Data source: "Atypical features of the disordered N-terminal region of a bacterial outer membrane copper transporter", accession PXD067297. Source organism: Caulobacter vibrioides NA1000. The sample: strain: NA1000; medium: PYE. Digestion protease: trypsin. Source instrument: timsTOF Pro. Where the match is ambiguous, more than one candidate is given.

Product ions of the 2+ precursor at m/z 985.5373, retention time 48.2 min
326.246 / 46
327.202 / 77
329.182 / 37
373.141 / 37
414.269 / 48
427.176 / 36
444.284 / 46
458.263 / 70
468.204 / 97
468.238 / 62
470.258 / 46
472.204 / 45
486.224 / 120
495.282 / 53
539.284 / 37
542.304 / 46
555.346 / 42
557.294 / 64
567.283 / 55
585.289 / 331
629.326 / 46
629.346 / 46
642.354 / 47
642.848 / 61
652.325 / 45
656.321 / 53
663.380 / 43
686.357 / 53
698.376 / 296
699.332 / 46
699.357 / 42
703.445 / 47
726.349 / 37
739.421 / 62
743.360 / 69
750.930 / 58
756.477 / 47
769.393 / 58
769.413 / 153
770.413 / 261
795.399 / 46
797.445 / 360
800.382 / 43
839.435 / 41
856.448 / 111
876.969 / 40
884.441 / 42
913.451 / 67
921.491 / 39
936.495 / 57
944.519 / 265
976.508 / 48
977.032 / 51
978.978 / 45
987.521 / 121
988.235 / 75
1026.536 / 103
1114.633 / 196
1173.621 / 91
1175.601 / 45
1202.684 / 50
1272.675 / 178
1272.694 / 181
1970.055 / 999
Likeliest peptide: VEN[+0.9840]GAIIASGLFPATNPVAK - probable, 85%
Mods: deamidation on N3 | Residues the ladder does not order: V1-A5, P13-N16, P17-K20
Peak identities:
414.269: y4
797.445: y8
944.519: y9
1114.633: y11
1272.694: y13
472.204: b5
585.289: b6
698.376: b7
769.413: b8
856.448: b9
913.451: b10
1026.536: b11
1173.621: b12
567.283: b6-H2O
557.294: a6
977.032: p-NH3++
1970.055: p
329.182: IASG internal